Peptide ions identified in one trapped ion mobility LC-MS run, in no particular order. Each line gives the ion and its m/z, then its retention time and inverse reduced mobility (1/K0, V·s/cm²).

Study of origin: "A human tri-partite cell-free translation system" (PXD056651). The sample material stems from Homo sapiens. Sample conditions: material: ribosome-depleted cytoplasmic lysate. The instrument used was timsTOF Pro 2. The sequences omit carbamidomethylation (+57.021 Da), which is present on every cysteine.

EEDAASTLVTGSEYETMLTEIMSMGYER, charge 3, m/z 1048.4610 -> 1/K0 1.160, RT 105.3 min
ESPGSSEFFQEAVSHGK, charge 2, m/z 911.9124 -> 1/K0 1.122, RT 55.8 min
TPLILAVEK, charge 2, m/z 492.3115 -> 1/K0 0.855, RT 66.1 min
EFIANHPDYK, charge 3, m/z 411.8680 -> 1/K0 0.749, RT 30.0 min
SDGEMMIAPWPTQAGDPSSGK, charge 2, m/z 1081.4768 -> 1/K0 1.167, RT 80.4 min
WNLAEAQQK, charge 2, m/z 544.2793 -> 1/K0 0.850, RT 39.6 min
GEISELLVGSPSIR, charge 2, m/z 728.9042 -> 1/K0 0.970, RT 80.2 min
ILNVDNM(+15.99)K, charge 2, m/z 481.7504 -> 1/K0 0.811, RT 25.8 min
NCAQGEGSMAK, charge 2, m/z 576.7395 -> 1/K0 0.864, RT 9.6 min
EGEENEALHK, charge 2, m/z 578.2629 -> 1/K0 0.866, RT 10.3 min
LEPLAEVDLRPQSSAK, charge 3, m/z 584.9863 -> 1/K0 0.864, RT 62.5 min
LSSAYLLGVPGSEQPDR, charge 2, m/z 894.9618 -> 1/K0 1.105, RT 73.8 min
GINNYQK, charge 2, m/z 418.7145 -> 1/K0 0.765, RT 11.5 min
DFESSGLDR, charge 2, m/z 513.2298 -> 1/K0 0.833, RT 33.9 min
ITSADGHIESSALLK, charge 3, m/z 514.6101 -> 1/K0 0.851, RT 46.1 min
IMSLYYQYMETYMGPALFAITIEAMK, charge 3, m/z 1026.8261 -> 1/K0 1.219, RT 106.1 min
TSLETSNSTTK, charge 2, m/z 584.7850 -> 1/K0 0.860, RT 12.1 min
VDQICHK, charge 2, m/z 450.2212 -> 1/K0 0.762, RT 9.0 min
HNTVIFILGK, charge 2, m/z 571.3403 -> 1/K0 0.877, RT 66.3 min
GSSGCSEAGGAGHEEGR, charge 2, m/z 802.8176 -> 1/K0 1.002, RT 8.9 min
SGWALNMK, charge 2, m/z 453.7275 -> 1/K0 0.773, RT 53.0 min
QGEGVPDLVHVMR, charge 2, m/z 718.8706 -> 1/K0 0.994, RT 64.5 min
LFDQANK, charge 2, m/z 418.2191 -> 1/K0 0.742, RT 21.5 min
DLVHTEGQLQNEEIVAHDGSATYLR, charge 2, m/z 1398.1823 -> 1/K0 1.371, RT 66.7 min
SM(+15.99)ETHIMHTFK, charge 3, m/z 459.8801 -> 1/K0 0.765, RT 22.3 min
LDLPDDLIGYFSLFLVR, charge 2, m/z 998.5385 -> 1/K0 1.169, RT 106.8 min
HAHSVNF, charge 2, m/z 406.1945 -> 1/K0 0.750, RT 14.3 min
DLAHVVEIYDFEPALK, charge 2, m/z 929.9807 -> 1/K0 1.144, RT 99.6 min
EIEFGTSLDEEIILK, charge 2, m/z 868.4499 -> 1/K0 1.110, RT 96.4 min
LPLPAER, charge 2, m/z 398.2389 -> 1/K0 0.753, RT 40.5 min
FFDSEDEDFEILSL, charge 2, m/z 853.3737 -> 1/K0 1.070, RT 105.7 min
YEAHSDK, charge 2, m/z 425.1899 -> 1/K0 0.748, RT 1.3 min
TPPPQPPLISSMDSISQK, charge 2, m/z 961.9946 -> 1/K0 1.171, RT 78.5 min
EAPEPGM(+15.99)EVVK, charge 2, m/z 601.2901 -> 1/K0 0.879, RT 27.6 min
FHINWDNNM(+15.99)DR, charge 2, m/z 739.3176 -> 1/K0 1.006, RT 47.8 min
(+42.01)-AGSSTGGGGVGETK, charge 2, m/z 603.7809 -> 1/K0 0.920, RT 17.8 min
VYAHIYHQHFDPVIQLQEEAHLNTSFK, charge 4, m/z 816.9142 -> 1/K0 1.047, RT 73.5 min
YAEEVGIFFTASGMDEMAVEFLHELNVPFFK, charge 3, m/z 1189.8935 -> 1/K0 1.119, RT 106.4 min
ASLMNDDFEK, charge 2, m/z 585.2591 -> 1/K0 0.901, RT 46.3 min
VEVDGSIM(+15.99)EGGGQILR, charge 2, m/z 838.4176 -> 1/K0 1.030, RT 59.6 min
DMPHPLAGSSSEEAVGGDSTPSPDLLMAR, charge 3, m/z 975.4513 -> 1/K0 1.041, RT 81.6 min
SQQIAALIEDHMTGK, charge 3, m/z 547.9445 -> 1/K0 0.830, RT 69.7 min
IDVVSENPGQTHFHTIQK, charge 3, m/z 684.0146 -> 1/K0 0.921, RT 43.6 min
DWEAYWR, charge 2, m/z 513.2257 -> 1/K0 0.817, RT 71.5 min
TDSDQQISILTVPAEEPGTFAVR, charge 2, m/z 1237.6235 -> 1/K0 1.313, RT 95.4 min
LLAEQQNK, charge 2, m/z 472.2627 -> 1/K0 0.788, RT 14.5 min
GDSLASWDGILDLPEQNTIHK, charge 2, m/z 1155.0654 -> 1/K0 1.232, RT 94.7 min